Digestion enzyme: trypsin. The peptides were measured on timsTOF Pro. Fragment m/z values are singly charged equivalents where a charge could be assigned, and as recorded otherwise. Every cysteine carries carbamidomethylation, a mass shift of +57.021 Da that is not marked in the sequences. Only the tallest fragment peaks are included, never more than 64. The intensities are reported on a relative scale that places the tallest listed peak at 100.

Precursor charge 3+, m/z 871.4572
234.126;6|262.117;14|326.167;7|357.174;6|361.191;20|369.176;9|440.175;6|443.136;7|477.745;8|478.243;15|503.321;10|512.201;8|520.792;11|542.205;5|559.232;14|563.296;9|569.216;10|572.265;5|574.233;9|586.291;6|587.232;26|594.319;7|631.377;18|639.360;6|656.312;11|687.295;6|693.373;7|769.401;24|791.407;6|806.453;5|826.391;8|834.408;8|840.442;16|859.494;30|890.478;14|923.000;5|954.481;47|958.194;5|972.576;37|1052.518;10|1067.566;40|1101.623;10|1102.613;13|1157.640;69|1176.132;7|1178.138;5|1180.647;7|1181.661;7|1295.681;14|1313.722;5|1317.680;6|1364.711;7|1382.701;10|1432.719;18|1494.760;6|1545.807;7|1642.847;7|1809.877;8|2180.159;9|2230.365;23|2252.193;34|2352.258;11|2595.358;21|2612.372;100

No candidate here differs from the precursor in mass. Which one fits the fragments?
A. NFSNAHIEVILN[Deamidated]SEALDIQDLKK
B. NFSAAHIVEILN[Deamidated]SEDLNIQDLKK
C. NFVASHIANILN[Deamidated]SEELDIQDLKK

NFVASHIANILN[Deamidated]SEELDIQDLKK (C). The b and y ion matches total 7 for A, 5 for B and 21 for C.

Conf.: near certain, 99%
Fragment annotation:
a2: 234.126
b2: 262.117
b3: 361.191
b9²⁺: 477.745
y4: 503.321
y5: 631.377
b6: 656.312
b7: 769.401
b8: 840.442
y7: 859.494
b9: 954.481
y8: 972.576
b10: 1067.566
y9: 1101.623
y21²⁺: 1176.132
b11: 1180.647
b12: 1295.681
y11: 1317.680
b13-H2O: 1364.711
b13: 1382.701
y12: 1432.719
y13: 1545.807
y20: 2252.193
parent: 2612.372